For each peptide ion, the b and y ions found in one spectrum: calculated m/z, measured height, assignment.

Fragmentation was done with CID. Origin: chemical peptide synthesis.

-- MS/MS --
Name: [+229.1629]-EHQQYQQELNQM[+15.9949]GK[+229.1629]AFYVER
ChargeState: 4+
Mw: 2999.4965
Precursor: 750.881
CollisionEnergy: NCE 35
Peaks
{248.639, 62} "b2++"
{304.162, 42} "y2"
{312.669, 250} "b3++"
{357.184, 21} "y5++"
{359.213, 146} "b1"
{376.698, 688} "b4++"
{403.230, 125} "y3"
{449.243, 83} "y9+++"
{458.230, 500} "b5++"
{491.929, 42} "y10+++"
{496.272, 521} "b2"
{522.259, 688} "b6++"
{529.943, 104} "y11+++"
{566.293, 188} "y4"
{567.638, 83} "y12+++"
{571.332, 42} "y7++"
{586.288, 646} "b7++"
{599.843, 375} "y8++"
{624.330, 375} "b3"
{650.810, 1000} "b8++"
{653.338, 104} "y14+++"
{673.360, 396} "y9++"
{696.024, 83} "y15+++"
{707.352, 333} "b9++"
{713.362, 188} "y5"
{737.390, 292} "y10++"
{739.709, 167} "b14+++"
{763.388, 250} "b15+++"
{764.373, 125} "b10++"
{784.399, 146} "y6"
{793.065, 62} "y17+++"
{794.411, 750} "y11++"
{812.411, 458} "b16+++"
{828.402, 188} "b11++"
{835.751, 125} "y18+++"
{850.953, 771} "y12++"
{866.765, 42} "b17+++"
{881.438, 21} "y19+++"
{899.788, 62} "b18+++"
{901.920, 62} "b12++"
{915.452, 979} "b5"
{930.431, 21} "b13++"
{942.802, 125} "b19+++"
{979.504, 958} "y14++"
{1043.511, 542} "b6"
{1109.060, 42} "b14++"
{1125.065, 458} "y16++"
{1144.578, 21} "b15++"
{1171.569, 42} "b7"
{1189.094, 83} "y17++"
{1300.612, 21} "b8"
{1345.714, 42} "y9"
{1413.696, 21} "b9"
{1527.739, 21} "b10"

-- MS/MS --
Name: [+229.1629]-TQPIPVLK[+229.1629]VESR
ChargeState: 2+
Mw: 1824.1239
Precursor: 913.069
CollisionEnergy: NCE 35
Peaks
{262.151, 40} "y2"
{331.218, 260} "b1"
{391.194, 20} "y3"
{459.276, 410} "b2"
{490.262, 30} "y4"
{556.329, 110} "b3"
{578.866, 80} "y8++"
{635.408, 10} "y9++"
{668.442, 90} "b8++"
{669.413, 360} "b4"
{683.935, 130} "y10++"
{717.976, 80} "b9++"
{747.964, 70} "y11++"
{766.466, 40} "b5"
{782.497, 140} "b10++"
{826.013, 170} "b11++"
{847.520, 110} "y5"
{865.534, 90} "b6"
{960.604, 240} "y6"
{978.619, 60} "b7"
{1059.672, 30} "y7"
{1156.725, 860} "y8"
{1269.809, 70} "y9"
{1335.876, 40} "b8"
{1366.862, 1000} "y10"
{1434.945, 30} "b9"
{1494.921, 100} "y11"
{1563.987, 140} "b10"
{1651.019, 150} "b11"

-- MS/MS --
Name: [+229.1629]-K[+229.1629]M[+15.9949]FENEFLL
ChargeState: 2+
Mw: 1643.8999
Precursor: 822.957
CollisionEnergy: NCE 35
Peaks
{505.791, 74} "b4++"
{562.812, 74} "b5++"
{587.428, 37} "b1"
{627.334, 370} "b6++"
{700.868, 889} "b7++"
{734.464, 74} "b2"
{757.410, 1000} "b8++"

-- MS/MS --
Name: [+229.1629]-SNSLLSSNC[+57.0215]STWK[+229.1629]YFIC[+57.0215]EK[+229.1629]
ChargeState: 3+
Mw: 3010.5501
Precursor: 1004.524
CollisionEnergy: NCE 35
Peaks
{376.276, 333} "y1"
{431.245, 74} "b2"
{505.318, 74} "y2"
{518.277, 185} "b3"
{544.786, 37} "y6++"
{631.361, 259} "b4"
{665.349, 444} "y3"
{723.415, 148} "y7++"
{744.445, 407} "b5"
{778.433, 407} "y4"
{816.455, 296} "y8++"
{831.477, 222} "b6"
{866.978, 222} "y9++"
{910.495, 296} "y10++"
{918.509, 74} "b7"
{925.501, 593} "y5"
{962.504, 1000} "b13++"
{990.510, 259} "y11++"
{1032.552, 74} "b8"
{1044.035, 444} "b14++"
{1047.531, 222} "y12++"
{1088.565, 444} "y6"
{1091.047, 222} "y13++"
{1117.569, 852} "b15++"
{1134.563, 519} "y14++"
{1174.111, 444} "b16++"
{1191.105, 185} "y15++"
{1192.583, 111} "b9"
{1247.647, 222} "y16++"
{1254.127, 148} "b17++"
{1279.615, 111} "b10"
{1291.163, 185} "y17++"
{1318.648, 444} "b18++"
{1348.185, 111} "y18++"
{1380.663, 148} "b11"
{1445.823, 111} "y7"
{1566.742, 74} "b12"
{1631.902, 74} "y8"
{1732.950, 37} "y9"

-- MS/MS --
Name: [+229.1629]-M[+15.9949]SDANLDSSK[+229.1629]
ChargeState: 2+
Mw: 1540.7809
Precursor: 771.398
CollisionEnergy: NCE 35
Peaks
{376.276, 150} "y1"
{377.206, 60} "b1"
{446.750, 10} "y6++"
{463.308, 60} "y2"
{464.238, 30} "b2"
{482.269, 20} "y7++"
{550.340, 1000} "y3"
{579.265, 300} "b3"
{650.302, 40} "b4"
{665.367, 130} "y4"
{764.345, 30} "b5"
{778.451, 40} "y5"
{877.429, 70} "b6"
{892.494, 80} "y6"
{963.531, 710} "y7"
{992.456, 450} "b7"
{1078.558, 70} "y8"
{1079.488, 40} "b8"
{1165.590, 130} "y9"
{1166.520, 110} "b9"

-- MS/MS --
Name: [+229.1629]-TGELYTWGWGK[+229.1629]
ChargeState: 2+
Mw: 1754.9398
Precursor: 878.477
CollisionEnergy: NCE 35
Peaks
{331.218, 112} "b1"
{376.276, 286} "y1"
{388.239, 92} "b2"
{433.297, 459} "y2"
{517.282, 847} "b3"
{563.798, 31} "y7++"
{619.377, 316} "y3"
{620.340, 71} "y8++"
{630.366, 582} "b4"
{676.398, 1000} "y4"
{713.372, 41} "y10++"
{793.429, 877} "b5"
{862.477, 612} "y5"
{894.477, 388} "b6"
{963.525, 735} "y6"
{1080.556, 265} "b7"
{1126.588, 551} "y7"
{1137.578, 316} "b8"
{1239.672, 439} "y8"
{1323.657, 214} "b9"
{1368.715, 61} "y9"
{1380.679, 143} "b10"
{1425.736, 224} "y10"

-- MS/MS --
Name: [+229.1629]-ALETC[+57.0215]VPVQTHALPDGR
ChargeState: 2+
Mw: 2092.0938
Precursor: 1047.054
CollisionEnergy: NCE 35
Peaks
{301.207, 40} "b1"
{414.291, 70} "b2"
{444.220, 160} "y4"
{543.334, 250} "b3"
{557.304, 90} "y5"
{628.341, 90} "y6"
{644.382, 80} "b4"
{645.352, 20} "y12++"
{733.387, 40} "b11++"
{765.400, 110} "y7"
{768.906, 150} "b12++"
{804.412, 440} "b5"
{825.448, 90} "b13++"
{866.448, 110} "y8"
{896.954, 20} "y16++"
{903.481, 640} "b6"
{931.488, 30} "b15++"
{959.998, 90} "b16++"
{994.506, 90} "y9"
{1000.534, 20} "b7"
{1093.575, 30} "y10"
{1099.602, 90} "b8"
{1190.628, 1000} "y11"
{1227.661, 90} "b9"
{1289.696, 140} "y12"
{1328.708, 70} "b10"
{1449.727, 130} "y13"
{1465.767, 70} "b11"
{1536.804, 120} "b12"
{1550.774, 220} "y14"
{1649.888, 240} "b13"
{1679.817, 80} "y15"
{1792.901, 60} "y16"
{1861.968, 230} "b15"
{1918.989, 20} "b16"

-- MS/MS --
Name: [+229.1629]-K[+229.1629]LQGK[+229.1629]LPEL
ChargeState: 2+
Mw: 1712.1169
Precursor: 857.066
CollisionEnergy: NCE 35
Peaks
{358.197, 20} "y3"
{471.281, 20} "y4"
{587.428, 140} "b1"
{621.929, 670} "b5++"
{678.471, 1000} "b6++"
{700.512, 50} "b2"
{726.997, 70} "b7++"
{791.518, 840} "b8++"
{828.539, 120} "y5"
{885.561, 90} "y6"
{1013.619, 50} "y7"
{1126.703, 100} "y8"
{1242.850, 40} "b5"
{1355.934, 60} "b6"

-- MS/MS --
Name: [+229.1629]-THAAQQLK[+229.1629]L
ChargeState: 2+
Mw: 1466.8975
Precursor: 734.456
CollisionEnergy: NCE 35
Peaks
{331.218, 120} "b1"
{433.738, 10} "b6++"
{468.277, 190} "b2"
{489.360, 220} "y2"
{490.280, 40} "b7++"
{539.314, 230} "b3"
{569.351, 140} "y8++"
{602.444, 170} "y3"
{610.351, 180} "b4"
{668.909, 1000} "b8++"
{738.410, 70} "b5"
{858.561, 180} "y5"
{866.468, 160} "b6"
{929.598, 390} "y6"
{979.552, 150} "b7"
{1000.635, 300} "y7"
{1137.694, 230} "y8"

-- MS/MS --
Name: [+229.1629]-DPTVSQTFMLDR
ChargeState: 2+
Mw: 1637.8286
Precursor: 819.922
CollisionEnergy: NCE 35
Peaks
{345.197, 800} "b1"
{403.230, 30} "y3"
{442.250, 10} "b2"
{499.242, 30} "y8++"
{534.270, 40} "y4"
{543.298, 90} "b3"
{599.300, 20} "y10++"
{642.366, 200} "b4"
{647.827, 40} "y11++"
{681.339, 70} "y5"
{729.398, 70} "b5"
{782.387, 80} "y6"
{857.457, 80} "b6"
{910.445, 50} "y7"
{958.504, 70} "b7"
{997.477, 220} "y8"
{1096.546, 70} "y9"
{1105.573, 70} "b8"
{1197.593, 40} "y10"
{1236.613, 70} "b9"
{1294.646, 1000} "y11"
{1349.697, 40} "b10"
{1464.724, 290} "b11"

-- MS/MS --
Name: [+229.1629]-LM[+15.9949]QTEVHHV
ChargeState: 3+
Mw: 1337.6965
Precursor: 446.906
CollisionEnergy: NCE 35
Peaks
{255.145, 250} "y2"
{310.661, 56} "y5++"
{343.254, 333} "b1"
{361.185, 250} "y6++"
{392.204, 389} "y3"
{490.290, 611} "b2"
{491.272, 861} "y4"
{542.787, 139} "b7++"
{611.316, 667} "b8++"
{618.348, 333} "b3"
{620.315, 1000} "y5"
{719.396, 111} "b4"
{721.363, 306} "y6"
{848.439, 111} "b5"
{849.421, 83} "y7"